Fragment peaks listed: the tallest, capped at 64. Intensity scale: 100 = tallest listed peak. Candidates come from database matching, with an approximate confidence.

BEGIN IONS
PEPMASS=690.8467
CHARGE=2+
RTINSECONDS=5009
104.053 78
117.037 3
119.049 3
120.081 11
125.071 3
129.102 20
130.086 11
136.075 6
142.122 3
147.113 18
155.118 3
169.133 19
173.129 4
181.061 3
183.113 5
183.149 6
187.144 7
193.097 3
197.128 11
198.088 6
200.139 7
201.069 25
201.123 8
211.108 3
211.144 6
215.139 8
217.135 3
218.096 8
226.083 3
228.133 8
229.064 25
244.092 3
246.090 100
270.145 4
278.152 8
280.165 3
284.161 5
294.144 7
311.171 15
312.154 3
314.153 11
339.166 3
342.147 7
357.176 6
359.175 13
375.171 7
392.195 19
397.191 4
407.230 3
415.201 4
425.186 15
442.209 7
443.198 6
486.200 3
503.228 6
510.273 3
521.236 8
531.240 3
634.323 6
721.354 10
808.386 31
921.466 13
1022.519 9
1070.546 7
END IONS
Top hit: MNLTLSSLENMK - 99%
PTMs: none; Chemical formula: C57H101N15O20S2; Matched intensity: 71%; Bond coverage: 10 of 11; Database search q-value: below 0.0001; Source protein: Transcription termination factor Rho (rho, A0A0B6AF57); Residues: 1-12; Species: Priestia megaterium; Measured neutral mass: 1379.679 Da
Explained peaks: y1 +K at 147.113; y2 +M at 278.152; y3 +N at 392.195; y4 +E at 521.236; y5 +L at 634.323; y6 +S at 721.354; y7 +S at 808.386; y8 +L at 921.466; y9 +T at 1022.519; b2 +MN at 246.090; b3 +L at 359.175; y1-H2O at 129.102; y1-NH3 at 130.086; y3-NH3 at 375.171; y4-H2O at 503.228; b2-NH3 at 229.064; b3-NH3 at 342.147; b4-H2O at 442.209; b4-NH3 at 443.198; a2 at 218.096; int LS-CO at 173.129; int LS-H2O at 183.113; int LT-CO at 187.144; int LT-H2O at 197.128; int NL-CO at 200.139; int LS at 201.123; int LT at 215.139; int EN-H2O at 226.083; int NL at 228.133; int EN at 244.092; int LEN-H2O at 339.166; int LEN at 357.176; imm. M at 104.053

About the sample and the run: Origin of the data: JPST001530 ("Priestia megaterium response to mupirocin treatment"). Source organism: Priestia megaterium NBRC 15308 = ATCC 14581. Experimental condition: strain: NBRC 15308 (ATCC 14581). Protein cleavage by trypsin. The instrument in this experiment was Q Exactive.